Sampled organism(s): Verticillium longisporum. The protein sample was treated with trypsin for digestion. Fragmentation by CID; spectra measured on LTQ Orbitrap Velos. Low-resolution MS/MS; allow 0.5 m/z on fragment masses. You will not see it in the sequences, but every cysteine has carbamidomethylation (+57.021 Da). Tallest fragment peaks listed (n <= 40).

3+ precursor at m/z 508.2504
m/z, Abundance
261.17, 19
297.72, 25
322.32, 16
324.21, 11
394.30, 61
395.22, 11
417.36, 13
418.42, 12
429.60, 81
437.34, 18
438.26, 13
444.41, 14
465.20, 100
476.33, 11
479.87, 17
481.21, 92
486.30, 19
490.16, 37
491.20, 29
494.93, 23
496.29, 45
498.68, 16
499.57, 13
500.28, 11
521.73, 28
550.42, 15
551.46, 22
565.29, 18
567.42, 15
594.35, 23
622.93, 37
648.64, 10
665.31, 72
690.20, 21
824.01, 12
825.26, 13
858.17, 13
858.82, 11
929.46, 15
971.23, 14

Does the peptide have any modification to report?
No reportable modification.

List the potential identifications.
FLEWNPAALSSCK (very strong)

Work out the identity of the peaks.
465.20 -> b8^2, 481.21 -> y4, 429.60 -> b7^2, 665.31 -> y6, 394.30 -> b6^2 or y3, 622.93 -> y11-18^2, 521.73 -> b9^2, 297.72 -> y5^2, 594.35 -> y5, 690.20 -> b5, 261.17 -> b2, 565.29 -> b10^2, 567.42 -> y10^2, 929.46 -> b8, 417.36 -> y8^2, 324.21 -> y6-18^2

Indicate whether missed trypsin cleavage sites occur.
Missed sites: 0.

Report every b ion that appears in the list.
b2, b5, b7, b8, b9 and b10.

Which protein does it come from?
LysM domain-containing protein (BN1723_003810, A0A0G4MCV9), residues 776 to 788 (other genes whose proteins hold it: 4).

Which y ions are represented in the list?
y4, y5, y6, y8 and y10.